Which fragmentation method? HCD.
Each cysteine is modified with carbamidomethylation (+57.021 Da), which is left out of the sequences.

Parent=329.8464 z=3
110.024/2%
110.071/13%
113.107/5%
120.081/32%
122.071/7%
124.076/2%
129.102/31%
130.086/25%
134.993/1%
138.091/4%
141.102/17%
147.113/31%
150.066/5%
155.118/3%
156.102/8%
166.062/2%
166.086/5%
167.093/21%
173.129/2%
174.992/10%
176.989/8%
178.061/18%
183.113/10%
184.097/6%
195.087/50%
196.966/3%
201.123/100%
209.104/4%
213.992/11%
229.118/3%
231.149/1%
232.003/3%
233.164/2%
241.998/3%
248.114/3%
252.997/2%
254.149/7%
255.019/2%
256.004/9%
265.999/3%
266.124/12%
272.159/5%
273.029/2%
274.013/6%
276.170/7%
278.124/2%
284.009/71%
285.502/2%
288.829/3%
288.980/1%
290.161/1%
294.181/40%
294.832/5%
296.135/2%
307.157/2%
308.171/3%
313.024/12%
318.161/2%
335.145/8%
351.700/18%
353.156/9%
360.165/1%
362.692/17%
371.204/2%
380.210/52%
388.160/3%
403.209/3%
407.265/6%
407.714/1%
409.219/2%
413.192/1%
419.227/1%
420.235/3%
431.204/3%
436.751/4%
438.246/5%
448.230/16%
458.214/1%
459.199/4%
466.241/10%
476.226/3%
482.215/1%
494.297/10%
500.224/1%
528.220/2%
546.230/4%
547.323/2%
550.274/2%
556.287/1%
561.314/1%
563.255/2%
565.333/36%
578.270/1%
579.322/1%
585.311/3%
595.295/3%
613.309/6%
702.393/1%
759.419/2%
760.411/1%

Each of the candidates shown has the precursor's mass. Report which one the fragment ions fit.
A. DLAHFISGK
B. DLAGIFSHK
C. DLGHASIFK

Answer: C

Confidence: 99%
Ions assigned:
110.071: imm H
120.081: imm F
129.102: y1-H2O
130.086: y1-NH3
147.113: y1
167.093: int(GH-CO)
195.087: int(GH)
201.123: a2
209.104: int(HA)
229.118: b2
254.149: int(ASI-H2O)
266.124: int(GHA)
272.159: int(ASI)
276.170: y2-H2O
278.124: int(HAS-H2O)
294.181: y2
296.135: int(HAS)
308.171: int(LGH)
351.700: y6 2+
353.156: int(GHAS)
371.204: y7-H2O 2+
380.210: y7 2+
407.265: y3
409.219: int(HASI)
419.227: int(ASIF)
436.751: y8 2+
476.226: b5-H2O
494.297: y4
547.323: y5-H2O
563.255: b6-H2O
565.333: y5
702.393: y6
759.419: y7